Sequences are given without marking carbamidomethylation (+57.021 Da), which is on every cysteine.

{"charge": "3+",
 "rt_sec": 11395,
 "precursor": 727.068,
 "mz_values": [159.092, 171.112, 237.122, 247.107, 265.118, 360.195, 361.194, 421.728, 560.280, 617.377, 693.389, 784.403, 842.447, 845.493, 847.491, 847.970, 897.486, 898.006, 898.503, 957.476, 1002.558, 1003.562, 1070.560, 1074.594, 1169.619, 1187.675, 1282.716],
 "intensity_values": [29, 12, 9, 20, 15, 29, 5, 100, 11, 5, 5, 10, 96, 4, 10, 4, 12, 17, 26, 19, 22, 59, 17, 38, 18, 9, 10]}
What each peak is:
| m/z | ion |
|---|---|
| 159.09 | W immonium |
| 171.11 | a2 |
| 360.20 | y3 |
| 421.73 | y8^2+ |
| 560.28 | y5 |
| 693.39 | y19^3+ |
| 784.40 | b7 |
| 842.45 | y8 |
| 847.49 | y16^2+ |
| 897.49 | b8 |
| 898.01 | y17^2+ |
| 898.50 | y17^2+ isotope |
| 957.48 | y9 |
| 1070.56 | y10 |
| 1169.62 | y11 |
| 1282.72 | y12 |
Peptide call: TPWTGQLIIVIDPGKAEGQR
ID confidence: 0.99
Mods: none
Formula: C98H159N27O29
Calculated monoisotopic mass: 2178.1797 Da
Matched intensity: 69%
Protein match: Delta(1)-pyrroline-2-carboxylate/Delta(1)-piperideine-2-carboxylate reductase (dpkA, Q88GX6)
Species: Pseudomonas putida
Observed mass: 2178.182 Da
Order taken from the database: P2-W3, G5-L7, P13-K15, A16-E17, G18-R20

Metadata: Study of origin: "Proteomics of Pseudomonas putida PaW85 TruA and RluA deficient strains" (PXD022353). The sample was obtained from Pseudomonas putida KT2440. Sample details: strain: PaW85 (KT2440 isogenic); material: whole cells; genotype: wild type; medium: M9 glucose + casamino acids; time: mid-log phase. enzyme=trypsin. The spectra were recorded on LTQ Orbitrap XL.